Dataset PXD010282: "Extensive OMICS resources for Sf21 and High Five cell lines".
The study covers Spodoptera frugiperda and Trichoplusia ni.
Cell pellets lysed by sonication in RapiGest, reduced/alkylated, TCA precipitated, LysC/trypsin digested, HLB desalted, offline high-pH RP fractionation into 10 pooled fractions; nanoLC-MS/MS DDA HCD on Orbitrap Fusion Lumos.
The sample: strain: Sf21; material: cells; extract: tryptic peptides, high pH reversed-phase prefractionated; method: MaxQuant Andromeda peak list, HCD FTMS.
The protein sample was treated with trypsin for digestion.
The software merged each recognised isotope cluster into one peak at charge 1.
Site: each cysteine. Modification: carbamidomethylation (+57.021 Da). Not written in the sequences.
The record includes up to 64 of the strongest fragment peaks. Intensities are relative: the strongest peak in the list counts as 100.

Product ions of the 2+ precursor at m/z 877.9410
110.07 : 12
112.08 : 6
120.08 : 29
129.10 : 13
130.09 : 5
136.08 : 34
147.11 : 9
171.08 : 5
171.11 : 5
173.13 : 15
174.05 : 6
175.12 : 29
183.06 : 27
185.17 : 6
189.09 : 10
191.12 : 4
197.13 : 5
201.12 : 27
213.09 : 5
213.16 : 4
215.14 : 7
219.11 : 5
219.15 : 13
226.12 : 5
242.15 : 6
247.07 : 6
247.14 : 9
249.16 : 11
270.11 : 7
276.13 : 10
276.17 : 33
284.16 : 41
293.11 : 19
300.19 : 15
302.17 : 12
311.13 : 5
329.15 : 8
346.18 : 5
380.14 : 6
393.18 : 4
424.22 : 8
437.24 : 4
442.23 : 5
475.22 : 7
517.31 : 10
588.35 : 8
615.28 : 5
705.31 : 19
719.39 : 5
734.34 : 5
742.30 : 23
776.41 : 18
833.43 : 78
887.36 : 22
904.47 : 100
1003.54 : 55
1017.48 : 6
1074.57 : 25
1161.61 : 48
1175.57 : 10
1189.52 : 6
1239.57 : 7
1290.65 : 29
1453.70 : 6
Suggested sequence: TSLYESAVAGGMAGAITR (confidence 0.99)
Calculated mass: 1753.8669 Da | Error: +0.3 ppm | Explained intensity: 65% | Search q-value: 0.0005
Annotation:
y10	904.47
y9	833.43
y11	1003.54
y13	1161.61
b3-H2O	284.16
Y immonium	136.08
y2	276.17
y14	1290.65
y1	175.12
SL internal	201.12
y12	1074.57
YE internal	293.11
y8	776.41
SL-CO internal	173.13
b3	302.17
y5	517.31
b2	189.09
y6	588.35
IT internal	215.14
y15	1453.70
AVA internal	242.15
YES internal	380.14
y7	719.39
b2-H2O	171.08
IT-H2O internal	197.13
AV internal	171.11
b7-H2O	734.34